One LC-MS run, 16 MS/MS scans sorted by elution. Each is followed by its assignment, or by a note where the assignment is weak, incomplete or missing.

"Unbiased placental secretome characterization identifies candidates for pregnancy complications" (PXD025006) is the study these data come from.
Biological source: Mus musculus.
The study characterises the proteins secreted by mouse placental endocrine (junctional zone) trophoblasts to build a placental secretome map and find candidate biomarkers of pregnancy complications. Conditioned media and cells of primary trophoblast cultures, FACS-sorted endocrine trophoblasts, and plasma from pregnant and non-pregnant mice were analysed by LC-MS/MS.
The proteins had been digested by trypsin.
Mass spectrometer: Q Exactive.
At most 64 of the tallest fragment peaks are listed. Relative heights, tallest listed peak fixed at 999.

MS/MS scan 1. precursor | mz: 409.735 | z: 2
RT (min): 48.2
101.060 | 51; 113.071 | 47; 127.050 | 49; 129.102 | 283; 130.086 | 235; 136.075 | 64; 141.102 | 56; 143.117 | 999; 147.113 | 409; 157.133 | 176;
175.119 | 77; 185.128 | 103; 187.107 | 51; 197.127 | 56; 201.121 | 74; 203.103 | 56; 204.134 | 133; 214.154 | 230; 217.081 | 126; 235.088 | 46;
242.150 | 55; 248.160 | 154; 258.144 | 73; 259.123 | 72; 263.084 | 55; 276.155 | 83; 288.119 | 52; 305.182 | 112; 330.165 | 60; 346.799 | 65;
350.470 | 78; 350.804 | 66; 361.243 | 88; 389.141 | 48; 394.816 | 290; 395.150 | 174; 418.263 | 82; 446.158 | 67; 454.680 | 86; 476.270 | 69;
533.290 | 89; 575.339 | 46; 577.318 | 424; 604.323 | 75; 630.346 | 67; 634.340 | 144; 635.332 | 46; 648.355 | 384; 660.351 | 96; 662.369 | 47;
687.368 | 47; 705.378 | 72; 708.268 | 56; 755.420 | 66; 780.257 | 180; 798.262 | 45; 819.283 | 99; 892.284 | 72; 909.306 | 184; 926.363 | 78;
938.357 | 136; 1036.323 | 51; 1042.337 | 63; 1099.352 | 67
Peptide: [Carbamidomethyl]-LATDLTK
Confidence in the match: 70%
Marked peaks:
y1-H2O	129.102
y1-NH3	130.086
a1	143.117
y1	147.113
a2	214.154
int TD	217.081
b2	242.150
y2	248.160
int ATD	288.119
int TDL	330.165
y3	361.243
y4	476.270
y5	577.318
y6-H2O	630.346
y6	648.355

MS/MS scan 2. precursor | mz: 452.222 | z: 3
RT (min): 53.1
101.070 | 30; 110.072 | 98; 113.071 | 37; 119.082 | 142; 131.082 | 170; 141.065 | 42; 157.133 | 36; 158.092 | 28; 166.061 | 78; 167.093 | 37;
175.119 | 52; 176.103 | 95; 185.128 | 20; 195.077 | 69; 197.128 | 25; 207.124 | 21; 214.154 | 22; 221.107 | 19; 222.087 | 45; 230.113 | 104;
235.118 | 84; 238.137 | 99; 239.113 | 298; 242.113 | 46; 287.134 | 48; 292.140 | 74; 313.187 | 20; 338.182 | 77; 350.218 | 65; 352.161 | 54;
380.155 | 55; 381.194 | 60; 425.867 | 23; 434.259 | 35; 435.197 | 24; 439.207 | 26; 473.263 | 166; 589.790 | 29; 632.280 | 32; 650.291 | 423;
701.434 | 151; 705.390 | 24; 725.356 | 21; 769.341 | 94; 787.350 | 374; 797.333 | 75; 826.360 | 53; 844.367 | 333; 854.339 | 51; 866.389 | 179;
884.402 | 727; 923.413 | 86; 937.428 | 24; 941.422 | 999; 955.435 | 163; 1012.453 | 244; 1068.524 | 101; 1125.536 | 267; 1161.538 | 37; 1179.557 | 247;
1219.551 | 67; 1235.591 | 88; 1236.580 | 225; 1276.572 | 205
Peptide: [Carbamidomethyl]-TQLAPHSEQMR
Confidence in the match: 70%
Marked peaks:
imm Q	101.070
imm H	110.072
a1	131.082
y1-NH3	158.092
y1	175.119
b2	287.134
int QLA	313.187
y10-H2O++	589.790
y5-H2O	632.280
y5	650.291
y6-H2O	769.341
y6	787.350
y7-H2O	866.389
y7	884.402
y8-H2O	937.428
y8	955.435
y9	1068.524
y10-NH3	1179.557

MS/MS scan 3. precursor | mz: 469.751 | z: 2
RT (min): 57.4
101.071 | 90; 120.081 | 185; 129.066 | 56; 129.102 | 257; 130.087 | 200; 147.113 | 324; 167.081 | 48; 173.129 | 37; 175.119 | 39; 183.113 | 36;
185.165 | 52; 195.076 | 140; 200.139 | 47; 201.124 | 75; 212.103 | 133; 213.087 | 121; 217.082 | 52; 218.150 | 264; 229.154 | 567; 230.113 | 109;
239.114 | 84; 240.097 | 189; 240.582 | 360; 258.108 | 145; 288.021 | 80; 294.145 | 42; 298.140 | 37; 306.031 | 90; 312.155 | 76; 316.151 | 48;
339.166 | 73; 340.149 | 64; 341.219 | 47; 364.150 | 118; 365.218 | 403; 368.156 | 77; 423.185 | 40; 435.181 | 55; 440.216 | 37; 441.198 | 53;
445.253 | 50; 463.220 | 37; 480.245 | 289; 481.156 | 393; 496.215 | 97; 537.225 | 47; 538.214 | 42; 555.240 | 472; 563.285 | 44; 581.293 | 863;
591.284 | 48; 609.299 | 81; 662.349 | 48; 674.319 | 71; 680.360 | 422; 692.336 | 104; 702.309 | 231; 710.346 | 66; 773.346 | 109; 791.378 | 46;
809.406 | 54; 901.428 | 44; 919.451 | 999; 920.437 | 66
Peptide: THEQLTPL
Confidence in the match: 70%
Marked peaks:
imm Q	101.071
y2	229.154
b2	239.114
b4-NH3++	240.097
b3	368.156
b4	496.215
b5-H2O	591.284
b5	609.299
b6-H2O	692.336
b6	710.346

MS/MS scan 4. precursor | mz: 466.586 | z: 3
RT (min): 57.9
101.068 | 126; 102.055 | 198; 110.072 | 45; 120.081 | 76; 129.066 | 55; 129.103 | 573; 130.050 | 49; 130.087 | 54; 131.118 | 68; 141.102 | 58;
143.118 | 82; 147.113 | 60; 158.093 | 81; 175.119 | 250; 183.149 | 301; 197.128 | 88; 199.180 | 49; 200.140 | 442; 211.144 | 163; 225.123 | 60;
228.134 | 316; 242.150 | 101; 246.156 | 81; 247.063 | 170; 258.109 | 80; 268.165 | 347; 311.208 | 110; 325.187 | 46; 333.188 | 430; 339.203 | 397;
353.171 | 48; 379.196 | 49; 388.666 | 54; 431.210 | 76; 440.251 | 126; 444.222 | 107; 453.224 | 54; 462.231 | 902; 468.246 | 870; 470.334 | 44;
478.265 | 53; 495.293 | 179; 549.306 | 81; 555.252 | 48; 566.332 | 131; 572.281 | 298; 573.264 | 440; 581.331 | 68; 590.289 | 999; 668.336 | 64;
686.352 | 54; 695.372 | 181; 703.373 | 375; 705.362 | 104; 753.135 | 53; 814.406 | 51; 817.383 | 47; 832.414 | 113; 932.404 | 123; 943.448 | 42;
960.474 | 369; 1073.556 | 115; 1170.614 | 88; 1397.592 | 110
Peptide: [Carbamidomethyl]-VAPLGAELQESAR
Confidence in the match: 70%
Marked peaks:
imm E	102.055
int GA	129.066
a1	129.103
y1-NH3	158.093
y1	175.119
int PL-CO	183.149
a2	200.140
int PL	211.144
b2	228.134
int LQ	242.150
y2	246.156
int QE	258.109
int PLG	268.165
b3	325.187
y3	333.188
int APLG	339.203
y4-H2O	444.222
y4	462.231
int PLGAE	468.246
b5	495.293
b6	566.332
y5-H2O	572.281
y5-NH3	573.264
int PLGAEL	581.331
y5	590.289
y6-NH3	686.352
b7	695.372
y6	703.373
y7-H2O	814.406
y7	832.414
y9-NH3	943.448
y9	960.474
y10	1073.556
y11	1170.614

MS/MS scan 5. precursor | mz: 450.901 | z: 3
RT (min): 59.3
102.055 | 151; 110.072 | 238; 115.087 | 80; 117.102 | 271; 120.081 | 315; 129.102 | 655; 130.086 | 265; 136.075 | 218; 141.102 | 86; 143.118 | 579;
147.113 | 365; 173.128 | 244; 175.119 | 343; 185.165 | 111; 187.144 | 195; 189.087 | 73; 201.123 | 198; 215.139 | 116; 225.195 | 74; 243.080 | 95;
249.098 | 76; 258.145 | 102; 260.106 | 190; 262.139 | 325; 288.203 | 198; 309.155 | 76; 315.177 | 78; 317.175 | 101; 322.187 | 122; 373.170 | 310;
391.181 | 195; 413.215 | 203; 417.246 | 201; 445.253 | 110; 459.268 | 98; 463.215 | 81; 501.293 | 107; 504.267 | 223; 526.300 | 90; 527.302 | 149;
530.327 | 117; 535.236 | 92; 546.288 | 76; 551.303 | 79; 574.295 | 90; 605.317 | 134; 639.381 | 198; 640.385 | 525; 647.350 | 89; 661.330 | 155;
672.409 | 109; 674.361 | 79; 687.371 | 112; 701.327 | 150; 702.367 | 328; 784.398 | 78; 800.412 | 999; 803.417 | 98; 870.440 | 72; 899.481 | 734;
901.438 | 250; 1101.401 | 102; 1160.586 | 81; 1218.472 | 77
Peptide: [Carbamidomethyl]-LKEFGNTLEDK
Confidence in the match: 65%
Marked peaks:
imm E	102.055
imm F	120.081
y1-H2O	129.102
y1-NH3	130.086
b2-H2O++	141.102
a1	143.118
y1	147.113
y2	262.139
y3-H2O	373.170
y3	391.181
y4	504.267
y5	605.317

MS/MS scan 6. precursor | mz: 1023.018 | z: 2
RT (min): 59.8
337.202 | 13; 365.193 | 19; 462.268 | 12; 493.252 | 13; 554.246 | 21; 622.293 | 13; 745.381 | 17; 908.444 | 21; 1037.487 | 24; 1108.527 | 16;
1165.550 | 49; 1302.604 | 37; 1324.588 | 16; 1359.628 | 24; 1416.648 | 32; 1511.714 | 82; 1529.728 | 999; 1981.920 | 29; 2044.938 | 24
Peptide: AAWGKIGGHGAEYGAEALER picked at isotope +2
Confidence in the match: 90%
Calculated mass: 2041.9970 Da
Marked peaks:
int IGGH	365.193
y7	745.381
y8	908.444
y9	1037.487
y10	1108.527
y11	1165.550
y12	1302.604
y13	1359.628
y14	1416.648
y15-H2O	1511.714
y15	1529.728

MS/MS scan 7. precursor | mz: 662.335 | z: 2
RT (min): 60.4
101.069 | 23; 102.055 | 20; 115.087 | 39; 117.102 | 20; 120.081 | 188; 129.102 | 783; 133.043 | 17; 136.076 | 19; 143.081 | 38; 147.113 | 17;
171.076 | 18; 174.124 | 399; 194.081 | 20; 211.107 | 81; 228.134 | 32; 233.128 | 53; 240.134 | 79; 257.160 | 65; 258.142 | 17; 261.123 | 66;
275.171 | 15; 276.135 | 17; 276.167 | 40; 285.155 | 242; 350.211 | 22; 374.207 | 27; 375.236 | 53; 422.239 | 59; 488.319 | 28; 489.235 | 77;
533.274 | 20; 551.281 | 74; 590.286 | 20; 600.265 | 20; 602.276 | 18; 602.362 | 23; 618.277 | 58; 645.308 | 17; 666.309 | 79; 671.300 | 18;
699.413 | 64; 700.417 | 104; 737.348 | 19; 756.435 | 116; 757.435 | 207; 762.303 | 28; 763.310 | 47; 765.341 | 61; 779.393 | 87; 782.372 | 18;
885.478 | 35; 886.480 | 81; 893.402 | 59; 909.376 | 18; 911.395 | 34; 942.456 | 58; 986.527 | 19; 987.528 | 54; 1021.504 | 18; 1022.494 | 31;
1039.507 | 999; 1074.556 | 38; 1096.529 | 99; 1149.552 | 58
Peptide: unassigned

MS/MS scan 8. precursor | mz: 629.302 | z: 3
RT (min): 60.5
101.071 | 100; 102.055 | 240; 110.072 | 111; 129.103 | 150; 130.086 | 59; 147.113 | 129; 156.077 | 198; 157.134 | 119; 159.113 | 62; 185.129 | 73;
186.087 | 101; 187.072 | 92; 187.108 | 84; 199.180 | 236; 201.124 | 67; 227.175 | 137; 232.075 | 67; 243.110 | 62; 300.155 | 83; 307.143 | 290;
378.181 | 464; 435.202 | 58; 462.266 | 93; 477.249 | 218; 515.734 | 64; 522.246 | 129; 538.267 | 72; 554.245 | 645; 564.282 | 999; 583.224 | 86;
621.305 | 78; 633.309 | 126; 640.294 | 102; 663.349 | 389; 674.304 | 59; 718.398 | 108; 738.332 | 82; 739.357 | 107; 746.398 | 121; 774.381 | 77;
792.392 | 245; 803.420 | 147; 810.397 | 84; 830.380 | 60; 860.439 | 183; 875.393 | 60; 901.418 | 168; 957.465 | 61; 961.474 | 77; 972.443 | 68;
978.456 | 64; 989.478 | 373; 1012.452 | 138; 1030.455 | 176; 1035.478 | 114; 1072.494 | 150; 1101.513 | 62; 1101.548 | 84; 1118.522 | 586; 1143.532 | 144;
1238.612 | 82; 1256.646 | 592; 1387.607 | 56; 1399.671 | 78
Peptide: [Carbamidomethyl]-ANLMHNLGGEEVSVAC[Carbamidomethyl]K
Confidence in the match: 65%
Marked peaks:
a1	101.071
imm E	102.055
imm H	110.072
y1-H2O	129.103
y1-NH3	130.086
y1	147.113
b2	243.110
y2	307.143
y3	378.181
y4	477.249
y5	564.282
y6	663.349
b6	738.332
y7-H2O	774.381
y7	792.392
y9	978.456
y10	1035.478
y13	1399.671

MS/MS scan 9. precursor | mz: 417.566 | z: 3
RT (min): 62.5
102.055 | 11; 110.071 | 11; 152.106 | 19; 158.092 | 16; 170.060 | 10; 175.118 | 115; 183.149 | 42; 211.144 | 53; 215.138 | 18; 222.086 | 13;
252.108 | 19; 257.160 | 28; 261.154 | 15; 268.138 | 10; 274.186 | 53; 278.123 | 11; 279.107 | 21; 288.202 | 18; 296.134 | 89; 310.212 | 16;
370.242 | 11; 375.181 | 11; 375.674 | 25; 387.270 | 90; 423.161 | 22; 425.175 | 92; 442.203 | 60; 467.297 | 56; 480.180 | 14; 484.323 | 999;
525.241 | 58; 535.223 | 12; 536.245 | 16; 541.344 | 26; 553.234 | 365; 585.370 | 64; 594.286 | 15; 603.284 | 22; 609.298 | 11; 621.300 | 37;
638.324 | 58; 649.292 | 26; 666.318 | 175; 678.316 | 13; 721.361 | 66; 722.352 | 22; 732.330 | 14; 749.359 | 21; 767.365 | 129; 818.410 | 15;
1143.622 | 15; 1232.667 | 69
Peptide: [Carbamidomethyl]-THEQLTPLVR
Confidence in the match: 60%
Other candidates: TH[Carbamidomethyl]EQLTPLVR (confidence 15%)
The site of the modification is ambiguous.
Marked peaks, taking the likeliest candidate:
imm E	102.055
imm H	110.071
y1-NH3	158.092
y1	175.118
int PL-CO	183.149
int PL	211.144
int LT	215.138
y2-NH3	257.160
a2	268.138
y2	274.186
b2-H2O	278.123
b2	296.134
int PLV	310.212
y3-NH3	370.242
b6-H2O++	375.181
b6-NH3++	375.674
y3	387.270
b3	425.175
y4-NH3	467.297
y4	484.323
a4	525.241
b4-H2O	535.223
b4	553.234
y5	585.370
a5	638.324
b5-NH3	649.292
b5	666.318
b6-H2O	749.359
b6	767.365

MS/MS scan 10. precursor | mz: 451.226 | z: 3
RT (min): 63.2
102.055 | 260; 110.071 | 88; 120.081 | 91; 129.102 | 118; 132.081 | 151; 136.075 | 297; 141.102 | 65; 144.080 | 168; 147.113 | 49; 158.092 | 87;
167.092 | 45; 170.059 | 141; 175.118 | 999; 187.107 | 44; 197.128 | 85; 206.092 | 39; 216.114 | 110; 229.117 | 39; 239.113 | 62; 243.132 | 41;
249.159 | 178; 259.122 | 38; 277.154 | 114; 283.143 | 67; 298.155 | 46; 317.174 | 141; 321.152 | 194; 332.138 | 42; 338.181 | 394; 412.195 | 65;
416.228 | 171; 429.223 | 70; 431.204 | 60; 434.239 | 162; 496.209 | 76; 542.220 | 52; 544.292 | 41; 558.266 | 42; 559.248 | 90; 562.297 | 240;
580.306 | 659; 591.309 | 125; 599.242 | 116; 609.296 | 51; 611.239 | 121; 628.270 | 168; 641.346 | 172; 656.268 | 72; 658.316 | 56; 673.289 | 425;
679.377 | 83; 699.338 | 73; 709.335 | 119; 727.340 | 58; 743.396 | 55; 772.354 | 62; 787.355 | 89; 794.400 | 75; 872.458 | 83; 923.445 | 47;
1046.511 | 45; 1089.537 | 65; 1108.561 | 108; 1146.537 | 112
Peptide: KWNEDVELYR
Confidence in the match: 75%
Marked peaks:
imm E	102.055
imm Y	136.075
b2++	158.092
y1	175.118
int VE	229.117
int EL	243.132
int LY-CO	249.159
int LY	277.154
b2-NH3	298.155
y2-NH3	321.152
y2	338.181
b3-NH3	412.195
b3	429.223
y3-NH3	434.239
b4	558.266
y4-H2O	562.297
y4	580.306
b5-NH3	656.268
b5	673.289
y5	679.377
b6	772.354
y6	794.400
y7	923.445

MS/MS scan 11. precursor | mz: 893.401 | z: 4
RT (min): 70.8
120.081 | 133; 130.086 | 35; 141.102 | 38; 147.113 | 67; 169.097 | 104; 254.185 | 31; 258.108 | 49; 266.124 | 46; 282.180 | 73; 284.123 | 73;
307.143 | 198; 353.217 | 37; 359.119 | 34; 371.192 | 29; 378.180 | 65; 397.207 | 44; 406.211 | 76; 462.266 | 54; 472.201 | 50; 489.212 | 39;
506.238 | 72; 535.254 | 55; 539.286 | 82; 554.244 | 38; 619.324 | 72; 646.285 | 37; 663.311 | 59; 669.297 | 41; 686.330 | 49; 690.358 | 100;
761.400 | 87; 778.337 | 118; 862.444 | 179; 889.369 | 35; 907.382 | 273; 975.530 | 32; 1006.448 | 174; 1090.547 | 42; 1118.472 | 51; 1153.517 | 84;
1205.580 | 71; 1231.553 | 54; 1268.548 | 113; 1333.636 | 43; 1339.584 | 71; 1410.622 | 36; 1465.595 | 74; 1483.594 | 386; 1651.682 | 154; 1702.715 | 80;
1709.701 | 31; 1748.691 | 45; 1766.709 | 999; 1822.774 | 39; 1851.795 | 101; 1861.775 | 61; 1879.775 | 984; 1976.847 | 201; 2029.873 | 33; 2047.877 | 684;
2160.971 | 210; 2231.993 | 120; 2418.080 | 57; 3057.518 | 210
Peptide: [Carbamidomethyl]-AHC[Carbamidomethyl]LSEVEHDTM[Oxidation]PADLPAIAADFVEDQEVC[Carbamidomethyl]K
Confidence in the match: 65%
Marked peaks:
imm F	120.081
y1-NH3	130.086
int PA-CO	141.102
y1	147.113
int PA	169.097
int QE	258.108
b2	266.124
int LPA	282.180
int PAD	284.123
y2	307.143
int PAIA	353.217
int IAAD	371.192
int PADL	397.207
y3	406.211
int VEDQ	472.201
y4	535.254
y5-NH3	646.285
y5	663.311
y6	778.337
y7-H2O	889.369
y7	907.382
y8	1006.448
y9	1153.517
y10	1268.548
y11	1339.584
y12	1410.622
b12-H2O	1465.595
b12	1483.594
b14	1651.682
b15-CH4SO	1702.715
b15-H2O	1748.691
b15	1766.709
a16	1851.795
b16-H2O	1861.775
b16	1879.775
b17	1976.847
b18-H2O	2029.873
b18	2047.877
b19	2160.971
b20	2231.993
b22	2418.080

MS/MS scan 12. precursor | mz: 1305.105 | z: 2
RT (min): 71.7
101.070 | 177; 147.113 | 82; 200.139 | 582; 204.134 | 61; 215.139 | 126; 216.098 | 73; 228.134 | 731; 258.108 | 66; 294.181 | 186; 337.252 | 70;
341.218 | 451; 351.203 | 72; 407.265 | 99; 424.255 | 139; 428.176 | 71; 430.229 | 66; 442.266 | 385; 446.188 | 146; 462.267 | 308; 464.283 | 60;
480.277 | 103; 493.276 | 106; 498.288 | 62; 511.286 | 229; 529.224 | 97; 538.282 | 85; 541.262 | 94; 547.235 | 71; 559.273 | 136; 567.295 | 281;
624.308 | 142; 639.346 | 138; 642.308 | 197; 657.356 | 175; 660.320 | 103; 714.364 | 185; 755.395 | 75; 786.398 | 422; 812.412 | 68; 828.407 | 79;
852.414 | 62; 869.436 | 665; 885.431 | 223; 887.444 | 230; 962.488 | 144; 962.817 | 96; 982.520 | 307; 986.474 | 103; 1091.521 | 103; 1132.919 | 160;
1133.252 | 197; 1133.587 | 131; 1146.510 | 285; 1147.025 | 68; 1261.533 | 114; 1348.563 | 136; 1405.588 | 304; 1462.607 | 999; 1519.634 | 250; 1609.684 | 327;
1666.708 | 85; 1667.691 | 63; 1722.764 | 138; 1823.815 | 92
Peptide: [Carbamidomethyl]-AVLTSQETLFGGSDC[Carbamidomethyl]TGNFC[Carbamidomethyl]LFK
Confidence in the match: 75%
Marked peaks:
a1	101.070
y1	147.113
a2	200.139
int LT	215.139
int SQ	216.098
b2	228.134
int QE	258.108
y2	294.181
b3	341.218
y3	407.265
b4-H2O	424.255
int LTSQ	430.229
b4	442.266
int TSQE	446.188
b5-H2O	511.286
y4	567.295
b6-H2O	639.346
b6	657.356
y5	714.364
b7	786.398
y6	828.407
b8-H2O	869.436
y7	885.431
b8	887.444
b9-H2O	982.520
y8	986.474
y9	1146.510
y10	1261.533
y11	1348.563
y12	1405.588
y13	1462.607
y14	1609.684
y15	1722.764
y16	1823.815

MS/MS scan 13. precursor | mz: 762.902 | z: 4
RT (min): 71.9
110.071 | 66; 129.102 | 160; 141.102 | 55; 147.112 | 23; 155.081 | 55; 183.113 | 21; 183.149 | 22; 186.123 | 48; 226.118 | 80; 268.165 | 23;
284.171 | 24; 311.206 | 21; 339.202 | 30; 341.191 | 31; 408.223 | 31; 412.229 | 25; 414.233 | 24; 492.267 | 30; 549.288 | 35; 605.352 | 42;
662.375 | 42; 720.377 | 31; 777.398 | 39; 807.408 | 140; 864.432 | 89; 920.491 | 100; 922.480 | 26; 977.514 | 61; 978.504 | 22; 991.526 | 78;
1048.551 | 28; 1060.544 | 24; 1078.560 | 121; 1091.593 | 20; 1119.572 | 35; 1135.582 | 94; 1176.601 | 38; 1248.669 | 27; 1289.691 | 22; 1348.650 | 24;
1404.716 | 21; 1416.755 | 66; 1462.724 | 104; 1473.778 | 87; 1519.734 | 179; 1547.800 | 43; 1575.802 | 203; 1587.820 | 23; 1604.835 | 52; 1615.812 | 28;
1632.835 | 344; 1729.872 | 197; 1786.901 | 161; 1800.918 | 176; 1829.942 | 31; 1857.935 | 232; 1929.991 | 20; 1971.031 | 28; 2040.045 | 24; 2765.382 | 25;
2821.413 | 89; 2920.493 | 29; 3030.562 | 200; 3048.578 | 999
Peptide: [Carbamidomethyl]-KVADALANAAGHLDDLPGALSALSDLHAHK
Confidence in the match: 45%
Other candidates: K[Carbamidomethyl]VADALANAAGHLDDLPGALSALSDLHAHK (confidence 10%); KVADALANAAGH[Carbamidomethyl]LDDLPGALSALSDLHAHK (confidence 10%)
The site of the modification is ambiguous.
Marked peaks, taking the likeliest candidate:
imm H	110.071
y1-H2O	129.102
y1	147.112
int PG	155.081
b1	186.123
int PGA	226.118
b2-NH3	268.165
y2	284.171
b3-NH3	339.202
y4	492.267
y5	605.352
y6	720.377
y7	807.408
y8	920.491
b28+++	922.480
y9	991.526
y10-H2O	1060.544
y10	1078.560
b12	1176.601
b13	1289.691
b14	1404.716
y14	1416.755
b15	1519.734
a16	1604.835
b16-NH3	1615.812
b16	1632.835
b17	1729.872
b18	1786.901
a19	1829.942
b19	1857.935
b20	1971.031
b21-H2O	2040.045
precursor	3048.578

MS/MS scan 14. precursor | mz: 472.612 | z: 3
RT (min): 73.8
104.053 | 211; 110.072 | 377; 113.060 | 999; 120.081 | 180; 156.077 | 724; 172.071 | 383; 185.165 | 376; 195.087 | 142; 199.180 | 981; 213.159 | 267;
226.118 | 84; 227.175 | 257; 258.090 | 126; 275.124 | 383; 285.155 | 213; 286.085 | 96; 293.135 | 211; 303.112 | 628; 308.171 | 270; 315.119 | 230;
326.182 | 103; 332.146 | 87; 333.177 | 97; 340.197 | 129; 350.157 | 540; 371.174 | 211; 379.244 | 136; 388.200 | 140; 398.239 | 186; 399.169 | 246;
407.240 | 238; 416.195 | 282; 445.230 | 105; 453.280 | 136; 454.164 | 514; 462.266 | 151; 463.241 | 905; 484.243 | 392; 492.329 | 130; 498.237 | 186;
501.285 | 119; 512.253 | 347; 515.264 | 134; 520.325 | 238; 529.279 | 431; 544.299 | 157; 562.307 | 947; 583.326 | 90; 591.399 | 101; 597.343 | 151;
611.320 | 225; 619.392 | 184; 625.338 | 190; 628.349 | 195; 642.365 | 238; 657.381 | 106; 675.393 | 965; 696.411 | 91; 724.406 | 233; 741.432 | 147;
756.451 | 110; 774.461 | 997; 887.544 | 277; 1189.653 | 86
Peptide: LLGNMIVIVLGHH
Confidence in the match: 99%
Calculated mass: 1414.8119 Da
Marked peaks:
imm M	104.053
imm H	110.072
y1	156.077
int GN	172.071
int IV-CO	185.165
int GH	195.087
a2	199.180
int IV	213.159
b2	227.175
y2-H2O	275.124
int LGN	285.155
y2	293.135
int GNM	303.112
int LGH	308.171
y3-H2O	332.146
y3	350.157
b4	398.239
int VLGH	407.240
int LGNM	416.195
y4-H2O	445.230
y4	463.241
a5	501.285
b5-NH3	512.253
b5	529.279
y5	562.307
b6-NH3	625.338
b6	642.365
y6	675.393
b7-NH3	724.406
b7	741.432
y7	774.461
y8	887.544
y11	1189.653

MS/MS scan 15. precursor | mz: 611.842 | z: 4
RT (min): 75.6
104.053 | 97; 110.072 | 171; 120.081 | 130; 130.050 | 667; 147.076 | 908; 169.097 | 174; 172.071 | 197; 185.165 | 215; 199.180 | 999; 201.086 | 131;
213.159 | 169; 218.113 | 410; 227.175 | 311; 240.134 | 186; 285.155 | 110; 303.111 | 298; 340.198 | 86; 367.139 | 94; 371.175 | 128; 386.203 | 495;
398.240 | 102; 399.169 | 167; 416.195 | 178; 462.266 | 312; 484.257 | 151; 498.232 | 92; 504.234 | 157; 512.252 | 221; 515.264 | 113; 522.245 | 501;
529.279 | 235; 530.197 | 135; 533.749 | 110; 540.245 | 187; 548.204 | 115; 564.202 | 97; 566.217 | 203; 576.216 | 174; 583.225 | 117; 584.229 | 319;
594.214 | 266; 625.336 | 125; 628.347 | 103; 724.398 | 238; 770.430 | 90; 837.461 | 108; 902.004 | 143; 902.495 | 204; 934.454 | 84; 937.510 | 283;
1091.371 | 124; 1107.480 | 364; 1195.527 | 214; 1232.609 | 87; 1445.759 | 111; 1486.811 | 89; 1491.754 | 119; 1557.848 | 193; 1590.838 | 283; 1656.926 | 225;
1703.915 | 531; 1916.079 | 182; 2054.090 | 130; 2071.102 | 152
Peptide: LLGNMIVIVLGHHLGKDFTPAAQ
Confidence in the match: 99%
Calculated mass: 2443.3410 Da
Marked peaks:
imm M	104.053
imm H	110.072
imm F	120.081
y1-NH3	130.050
y1	147.076
int PA	169.097
int GN	172.071
int IV-CO	185.165
a2	199.180
y2-NH3	201.086
int IV	213.159
y2	218.113
b2	227.175
int PAA	240.134
int LGN	285.155
int GNM	303.111
y4	386.203
b4	398.240
int LGNM	416.195
b5-NH3	512.252
b5	529.279
b6-NH3	625.336
b7-NH3	724.398
y17++	902.004
y9	934.454
y15	1590.838
y16	1703.915
y18	1916.079

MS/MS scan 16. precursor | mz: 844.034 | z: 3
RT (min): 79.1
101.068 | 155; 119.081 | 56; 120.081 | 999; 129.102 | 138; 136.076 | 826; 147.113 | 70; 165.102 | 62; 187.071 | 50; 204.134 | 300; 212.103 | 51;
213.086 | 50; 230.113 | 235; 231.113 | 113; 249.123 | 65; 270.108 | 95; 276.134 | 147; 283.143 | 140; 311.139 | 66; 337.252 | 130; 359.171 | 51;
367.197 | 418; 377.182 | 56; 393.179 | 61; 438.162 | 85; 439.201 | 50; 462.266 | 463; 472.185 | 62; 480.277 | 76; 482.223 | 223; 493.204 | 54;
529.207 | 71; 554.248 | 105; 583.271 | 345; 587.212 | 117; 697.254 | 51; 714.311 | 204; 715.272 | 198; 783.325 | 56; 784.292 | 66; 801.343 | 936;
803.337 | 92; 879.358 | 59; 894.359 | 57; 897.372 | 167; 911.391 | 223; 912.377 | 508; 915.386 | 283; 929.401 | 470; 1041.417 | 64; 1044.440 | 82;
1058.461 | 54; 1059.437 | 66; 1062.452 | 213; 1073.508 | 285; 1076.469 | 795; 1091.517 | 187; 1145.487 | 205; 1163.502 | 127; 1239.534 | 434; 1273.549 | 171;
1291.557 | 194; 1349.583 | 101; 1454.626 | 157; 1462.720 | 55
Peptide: ADGPDMQSLFTQYFQSMTDYGK
Confidence in the match: 99%
Calculated mass: 2529.0828 Da
Marked peaks:
imm F	120.081
y1-H2O	129.102
imm Y	136.076
y1	147.113
b2	187.071
y2	204.134
int TQ-H2O	212.103
int PD	213.086
int TQ	230.113
int FT-H2O	231.113
int FT	249.123
int DGP	270.108
int FQ	276.134
int YF-CO	283.143
int YF	311.139
int FTQ-H2O	359.171
y3	367.197
int FTQ	377.182
int TQY	393.179
b5-H2O	438.162
int PDMQ	472.185
y4	482.223
y5	583.271
b6	587.212
b7-H2O	697.254
y6	714.311
b7	715.272
b8-H2O	784.292
y7	801.343
b9-H2O	897.372
y8-H2O	911.391
y8-NH3	912.377
b9	915.386
y8	929.401
b10-H2O	1044.440
y9-H2O	1058.461
y9-NH3	1059.437
b10	1062.452
y9	1076.469
b11-H2O	1145.487
b11	1163.502
y10	1239.534
b12-H2O	1273.549
b12	1291.557
y11-H2O	1349.583
b13	1454.626